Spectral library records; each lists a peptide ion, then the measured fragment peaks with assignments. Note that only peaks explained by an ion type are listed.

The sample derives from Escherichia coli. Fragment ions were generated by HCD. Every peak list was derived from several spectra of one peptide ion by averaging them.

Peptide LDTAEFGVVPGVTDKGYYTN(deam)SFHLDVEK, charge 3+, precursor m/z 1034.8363
229.12=114 = b2; 312.16=68 = b3-H2O; 330.17=104 = b3; 375.23=78 = y3; 417.16=87 = int DTAE
470.23=67 = int PGVTD; 490.26=67 = y4; 530.25=81 = b5; 598.33=70 = int PGVTDK; 603.34=71 = y5
815.40=63 = b8-H2O; 833.41=81 = b8; 1077.03=94 = y19-H2O++; 1086.03=1000 = y19++; 1135.57=337 = y20++
1185.11=69 = y21++; 1213.62=300 = y22++; 1287.15=270 = y23++; 1351.68=131 = y24++; 1573.74=128 = y13
1701.84=80 = y14; 2171.07=129 = y19
Confidence: 99%

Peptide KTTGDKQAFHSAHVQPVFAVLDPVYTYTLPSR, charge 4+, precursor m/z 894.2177
312.16=65 = int DPV; 342.18=73 = y3-NH3; 359.21=383 = y3; 360.20=113 = int PVY; 415.24=77 = int PVFA
472.29=177 = y4; 503.25=76 = b5; 546.28=214 = b15+++; 573.34=345 = y5; 578.63=81 = b16+++
598.82=202 = y10++; 611.66=291 = b17+++; 660.68=231 = b18+++; 684.36=322 = b19+++; 736.40=378 = y6
754.89=104 = b14++; 793.42=114 = b22+++; 818.92=478 = b15++; 837.45=552 = y7; 916.98=246 = b17++
982.51=76 = y8-H2O; 990.52=217 = b18++; 1000.52=821 = y8; 1017.53=73 = b19-NH3++; 1026.03=625 = b19++
1075.57=459 = b20++; 1099.59=151 = y9; 1132.12=186 = b21++; 1180.63=77 = b22-H2O++; 1189.63=629 = b22++
1196.64=1000 = y10; 1287.69=87 = b24++; 1311.67=377 = y11; 1424.75=124 = y12; 1636.84=76 = b15
Confidence: 99%

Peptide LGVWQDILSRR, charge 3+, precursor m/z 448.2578
101.07=59 = imm. Q; 112.09=49 = imm. R-NH3; 143.12=82 = a2; 159.09=247 = imm. W; 171.11=158 = b2
175.12=222 = y1; 199.18=154 = int IL-CO; 201.12=75 = int LS; 227.18=68 = int IL; 322.72=214 = y5++
435.75=67 = y7-NH3++; 444.26=180 = y7++; 528.79=73 = y8-NH3++; 537.30=722 = y8++; 586.83=244 = y9++
615.34=1000 = y10++; 644.42=42 = y5; 742.42=65 = y6-NH3; 870.48=48 = y7-NH3
Confidence: 99%